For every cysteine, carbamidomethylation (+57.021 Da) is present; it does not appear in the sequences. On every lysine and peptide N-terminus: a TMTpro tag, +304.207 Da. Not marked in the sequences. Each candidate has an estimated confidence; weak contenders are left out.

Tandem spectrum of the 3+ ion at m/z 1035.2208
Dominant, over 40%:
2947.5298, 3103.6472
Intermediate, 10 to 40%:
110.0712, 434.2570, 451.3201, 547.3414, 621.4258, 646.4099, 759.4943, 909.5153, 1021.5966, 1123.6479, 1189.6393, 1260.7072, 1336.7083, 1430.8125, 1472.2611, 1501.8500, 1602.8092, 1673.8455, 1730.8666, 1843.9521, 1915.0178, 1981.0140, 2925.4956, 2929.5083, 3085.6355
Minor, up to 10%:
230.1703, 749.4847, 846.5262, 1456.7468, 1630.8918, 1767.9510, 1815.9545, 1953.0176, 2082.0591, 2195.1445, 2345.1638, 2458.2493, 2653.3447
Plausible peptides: {"ELVLSNNDFHEAGIHTLCQGLK": "99%"}
Modifications: only the fixed ones; Chemical formula: C124[13C]14H221N33[15N]4O41S; Calculated mass: 3102.6417 Da; Intensity explained: 79%; Bond coverage: 18 of 21; From protein: Ribonuclease inhibitor (Rnh1, P29315); Position in protein: 169-190; Neutral mass: 3102.641 Da; Residues whose order the peaks leave open: N6-D8, G20-L21
Peaks accounted for: 110.0712 (immonium H); 434.2570 (b1); 451.3201 (y1); 547.3414 (b2); 621.4258 (y3); 646.4099 (b3); 749.4847 (y4); 759.4943 (b4); 846.5262 (b5); 909.5153 (y5); 1123.6479 (y7); 1189.6393 (b8); 1260.7072 (y8); 1336.7083 (b9); 1430.8125 (y10); 1456.7468 (b10-NH3); 1501.8500 (y11); 1602.8092 (b11); 1630.8918 (y12); 1673.8455 (b12); 1730.8666 (b13); 1767.9510 (y13); 1815.9545 (a14); 1843.9521 (b14); 1915.0178 (y14); 1953.0176 (a15); 1981.0140 (b15); 2082.0591 (b16); 2195.1445 (b17); 2345.1638 (y18); 2458.2493 (y19); 2653.3447 (b21); 3103.6472 (precursor)

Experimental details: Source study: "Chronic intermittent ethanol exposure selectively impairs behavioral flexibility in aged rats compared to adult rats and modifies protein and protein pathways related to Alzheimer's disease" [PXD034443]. The material is from Rattus norvegicus. Recorded for this sample: material: hippocampus; time: young adult (8 weeks old at start); tmt mix: ethanol gavage and water gavage rats; fraction: 3. Enzyme used for proteolysis: trypsin. The instrument was Q Exactive HF.